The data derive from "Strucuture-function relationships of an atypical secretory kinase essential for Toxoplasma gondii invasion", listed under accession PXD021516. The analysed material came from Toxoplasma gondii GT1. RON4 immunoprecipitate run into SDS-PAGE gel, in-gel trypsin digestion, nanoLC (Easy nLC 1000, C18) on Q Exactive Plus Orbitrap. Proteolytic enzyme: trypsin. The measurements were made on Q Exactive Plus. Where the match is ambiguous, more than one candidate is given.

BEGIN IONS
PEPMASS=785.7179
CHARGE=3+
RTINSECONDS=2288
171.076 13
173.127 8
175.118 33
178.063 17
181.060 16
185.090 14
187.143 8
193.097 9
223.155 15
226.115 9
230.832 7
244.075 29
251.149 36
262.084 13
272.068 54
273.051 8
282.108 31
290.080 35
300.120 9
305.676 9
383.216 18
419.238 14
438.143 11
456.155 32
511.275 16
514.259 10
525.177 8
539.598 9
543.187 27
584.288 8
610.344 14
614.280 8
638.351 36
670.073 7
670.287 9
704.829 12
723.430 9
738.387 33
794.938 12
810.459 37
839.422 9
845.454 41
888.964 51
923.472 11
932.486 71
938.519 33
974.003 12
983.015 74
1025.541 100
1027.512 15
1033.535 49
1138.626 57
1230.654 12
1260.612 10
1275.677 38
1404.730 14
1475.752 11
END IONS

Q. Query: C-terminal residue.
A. R, arginine.

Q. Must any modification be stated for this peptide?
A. Yes, modified as follows: carbamidomethylation on C2.

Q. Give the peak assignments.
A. 175.12 y1 +R, 383.22 y3 +HA, 511.28 y4 +Q, 610.34 y5 +V, 305.68 y5^2+, 723.43 y6 +L, 810.46 y7 +S, 938.52 y9 +GA, 1025.54 y10 +S, 1138.63 y11 +L, 1275.68 y12 +H, 638.35 y12^2+, 1404.73 y13 +E, 1475.75 y14 +A, 738.39 y14^2+, 794.94 y15^2+ +L, 845.45 y16^2+ +T, 888.96 y17^2+ +S, 932.49 y18^2+ +S, 983.02 y19^2+ +T, 1033.54 y20^2+ +T, 290.08 b2 +EC[Carbamidomethyl], 923.47 y18-H2O^2+, 974.00 y19-H2O^2+, 272.07 b2-H2O, 262.08 a2, 223.16 int. HL-CO, 251.15 int. HL

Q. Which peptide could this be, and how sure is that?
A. EC[Carbamidomethyl]TTSSTLAEHLSGASLVQHAR (firm)

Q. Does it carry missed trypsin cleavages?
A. Missed sites: 0.

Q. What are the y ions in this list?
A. y1, y3, y4, y5, y6, y7, y9, y10, y11, y12, y13, y14, y15, y16, y17, y18, y19 and y20.

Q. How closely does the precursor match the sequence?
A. Theoretical m/z 785.7168; mass error +1.4 ppm.